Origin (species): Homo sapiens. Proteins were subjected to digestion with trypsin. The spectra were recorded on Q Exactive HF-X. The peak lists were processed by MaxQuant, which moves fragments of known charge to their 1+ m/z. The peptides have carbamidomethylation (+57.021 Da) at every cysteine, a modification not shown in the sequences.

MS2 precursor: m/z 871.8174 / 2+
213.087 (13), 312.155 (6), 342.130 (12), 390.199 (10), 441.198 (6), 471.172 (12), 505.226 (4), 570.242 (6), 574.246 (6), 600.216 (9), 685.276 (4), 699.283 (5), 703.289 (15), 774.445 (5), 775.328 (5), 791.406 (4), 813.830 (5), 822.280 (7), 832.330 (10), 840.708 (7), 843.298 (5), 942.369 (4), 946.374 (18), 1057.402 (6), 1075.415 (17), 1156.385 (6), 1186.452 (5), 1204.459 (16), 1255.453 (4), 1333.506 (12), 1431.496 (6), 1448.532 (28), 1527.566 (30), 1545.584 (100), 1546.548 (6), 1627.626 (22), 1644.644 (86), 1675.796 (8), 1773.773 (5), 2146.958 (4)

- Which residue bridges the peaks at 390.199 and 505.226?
  Subtraction gives 115.027, which matches the residue mass of aspartate (D) (115.027).

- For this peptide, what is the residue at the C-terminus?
  Lysine, K.

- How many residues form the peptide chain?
  Peptide length = 14 residues.

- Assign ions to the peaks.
  1545.584: y13-98
1448.532: y12-98
946.374: y8-98
1075.415: y9-98
1204.459: y10-98
703.289: y6-98
213.087: internal-PD
342.130: internal-PDE
1333.506: y11-98
471.172: internal-PDEE
390.199: y3
832.330: y7-98
600.216: internal-PDEEE
822.280: y13^2
574.246: y5-98
441.198: b4
570.242: b5
312.155: b3
699.283: b6
505.226: y4
942.369: b8
1255.453: b11-98

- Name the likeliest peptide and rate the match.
  VPDEEENEES(+79.97)DNEK
Confidence: 99%

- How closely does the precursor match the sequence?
  The m/z calculates to 871.8175, so the error is -0.1 ppm.

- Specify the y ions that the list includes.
  y3, y4 and y13.

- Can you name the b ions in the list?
  b3, b4, b5, b6 and b8.

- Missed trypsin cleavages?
  Zero.